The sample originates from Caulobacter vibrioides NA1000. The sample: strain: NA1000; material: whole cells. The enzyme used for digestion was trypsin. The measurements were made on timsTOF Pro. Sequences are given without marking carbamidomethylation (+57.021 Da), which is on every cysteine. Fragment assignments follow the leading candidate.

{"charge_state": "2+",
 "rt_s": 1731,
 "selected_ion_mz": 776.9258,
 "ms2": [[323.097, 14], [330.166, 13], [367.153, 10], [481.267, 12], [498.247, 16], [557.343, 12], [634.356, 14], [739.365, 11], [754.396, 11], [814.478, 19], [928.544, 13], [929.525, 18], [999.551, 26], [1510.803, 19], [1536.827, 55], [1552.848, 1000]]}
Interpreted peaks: y7 (814.48); y11^2 (634.36); b6 (739.37); parent (1552.85)
Ranking:
1. REPIQDQDIIVAR (prob. 40%)
2. REPLQDQDIIVAR (prob. 20%)
Leucine and isoleucine cannot be told apart here.
Precursor neutral mass: 1551.837 Da